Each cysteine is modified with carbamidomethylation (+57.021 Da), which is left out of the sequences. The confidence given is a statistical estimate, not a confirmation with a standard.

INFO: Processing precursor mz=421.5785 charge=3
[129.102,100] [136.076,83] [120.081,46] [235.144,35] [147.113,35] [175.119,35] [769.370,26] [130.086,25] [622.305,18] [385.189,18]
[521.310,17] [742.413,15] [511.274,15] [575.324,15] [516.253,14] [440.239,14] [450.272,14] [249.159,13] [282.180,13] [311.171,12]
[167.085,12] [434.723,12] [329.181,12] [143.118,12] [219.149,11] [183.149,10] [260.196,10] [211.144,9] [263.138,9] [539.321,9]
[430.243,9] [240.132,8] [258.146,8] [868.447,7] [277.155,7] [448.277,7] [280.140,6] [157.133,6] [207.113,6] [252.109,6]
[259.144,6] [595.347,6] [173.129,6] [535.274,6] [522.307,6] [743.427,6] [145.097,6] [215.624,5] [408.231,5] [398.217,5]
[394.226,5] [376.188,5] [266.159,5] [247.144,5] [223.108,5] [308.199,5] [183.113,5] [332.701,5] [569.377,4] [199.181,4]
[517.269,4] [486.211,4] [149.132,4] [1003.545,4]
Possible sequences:
1) IKAAHFFSTLK [very strong]
Elemental formula: C61H95N15O14
Monoisotopic mass: 1261.7183 Da
Intensity explained: 35%
Species: Homo sapiens
Neutral mass: 1261.714 Da
Residues whose order the peaks leave open: S8-T9
Matched peaks: 120.081: imm(F) | 129.102: y(1)-H2O+ | 130.086: y(1)-NH3+ | 147.113: y(1)+ | 260.196: y(2)+ | 280.140: internal AAH | 408.231: b(7)++ | 440.239: y(7)++ | 448.277: y(4)+ | 511.274: y(9)++ | 575.324: y(10)++ | 595.347: y(5)+ | 742.413: y(6)+
Looks chimeric with: EKPLALYVFSHNHK (4+), giving 258.146: b(2)+ | 398.217: y(3)+ | 535.274: y(4)+ | 539.321: b(5)+ | 622.305: y(5)+ | 769.370: y(6)+ | 868.447: y(7)+

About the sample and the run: Sample origin: Homo sapiens. Proteins were proteolysed with trypsin. Which instrument and fragmentation? Orbitrap Fusion Lumos and HCD.